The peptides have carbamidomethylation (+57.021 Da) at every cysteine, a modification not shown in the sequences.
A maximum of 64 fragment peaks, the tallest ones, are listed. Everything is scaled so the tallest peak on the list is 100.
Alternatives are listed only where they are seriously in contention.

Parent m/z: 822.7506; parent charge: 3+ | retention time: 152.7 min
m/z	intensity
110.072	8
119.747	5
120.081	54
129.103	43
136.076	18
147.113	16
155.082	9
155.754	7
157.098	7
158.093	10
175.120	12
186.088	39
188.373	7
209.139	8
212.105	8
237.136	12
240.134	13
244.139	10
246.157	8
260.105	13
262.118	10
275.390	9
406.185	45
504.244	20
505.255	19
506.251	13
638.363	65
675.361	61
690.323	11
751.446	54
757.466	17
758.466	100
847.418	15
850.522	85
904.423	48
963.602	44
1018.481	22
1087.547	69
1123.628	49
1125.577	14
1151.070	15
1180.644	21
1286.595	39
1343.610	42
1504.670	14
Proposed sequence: RSPPTVLVICGPGNNGGDGLVCAR (almost certain)
Modifications: only the fixed ones | Chemical formula: C102H172N34O33S2 | Calculated mass: 2465.2267 Da | Error: +1.3 ppm | Backbone bonds with an ion: 15 of 23 | Protein: NAD(P)H-hydrate epimerase (NAXE, Q8NCW5) | Precursor neutral mass: 2465.230 Da | Residues the ladder does not order: R1-S2, P3-V6, P12-N14, G17-D18, G19-L20
Explained peaks:
- y(1), 175.120
- y(2), 246.157
- y(3), 406.185
- y(4), 505.255
- y(6), 675.361
- y(8), 847.418
- y(9), 904.423
- y(10), 1018.481
- y(13), 1286.595
- y(14), 1343.610
- b(2), 244.139
- b(6), 638.363
- b(7), 751.446
- b(8), 850.522
- b(9), 963.602
- b(10), 1123.628
- b(11), 1180.644
- y(1)-NH3, 158.093
- internal GP, 155.082
- internal GPG, 212.105
- internal VC, 260.105

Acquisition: Sampled organism(s): Homo sapiens. Conditions of this sample: strain: HEK293T; material: cells; method: Q Exactive, data-dependent MS/MS. Frag. method: HCD.